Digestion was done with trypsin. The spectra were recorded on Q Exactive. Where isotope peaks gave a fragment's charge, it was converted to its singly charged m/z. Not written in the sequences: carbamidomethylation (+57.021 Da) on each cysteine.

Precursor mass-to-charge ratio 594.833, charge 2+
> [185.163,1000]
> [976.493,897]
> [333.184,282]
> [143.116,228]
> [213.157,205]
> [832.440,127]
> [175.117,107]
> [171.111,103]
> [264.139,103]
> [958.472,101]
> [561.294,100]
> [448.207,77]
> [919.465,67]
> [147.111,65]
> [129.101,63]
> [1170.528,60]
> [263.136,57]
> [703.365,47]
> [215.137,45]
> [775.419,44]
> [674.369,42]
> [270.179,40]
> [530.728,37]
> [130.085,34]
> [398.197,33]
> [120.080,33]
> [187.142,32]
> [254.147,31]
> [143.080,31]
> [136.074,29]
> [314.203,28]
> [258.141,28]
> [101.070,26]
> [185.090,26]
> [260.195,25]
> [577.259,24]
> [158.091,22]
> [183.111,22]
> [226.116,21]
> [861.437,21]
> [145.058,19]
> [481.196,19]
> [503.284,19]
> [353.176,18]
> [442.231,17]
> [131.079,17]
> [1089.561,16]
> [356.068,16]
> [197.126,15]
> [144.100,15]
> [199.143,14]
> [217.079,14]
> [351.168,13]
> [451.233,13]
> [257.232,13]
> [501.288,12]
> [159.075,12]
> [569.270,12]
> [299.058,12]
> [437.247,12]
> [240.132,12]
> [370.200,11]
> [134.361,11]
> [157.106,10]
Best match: VIGSGTLLDSAR - 0.99
Modifications: none | Elemental formula: C50H89N15O18 | Explained intensity: 77% | Cleavages seen: 9 of 11 | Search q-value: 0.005 | Neutral mass: 1187.651 Da
Labelled peaks:
185.163  a2
976.493  y10
333.184  y3
143.116  internal IG-CO
213.157  b2
832.440  y8
175.117  y1
171.111  internal IG
958.472  y10-H2O
561.294  y5
448.207  y4
919.465  y9
215.137  internal TL
775.419  y7
674.369  y6
270.179  b3
187.142  internal TL-CO
258.141  internal IGS
158.091  y1-NH3
145.058  internal GS
131.079  internal GT-CO
197.126  internal TL-H2O
451.233  y9-H2O++
159.075  internal GT
240.132  internal IGS-H2O
157.106  y1-H2O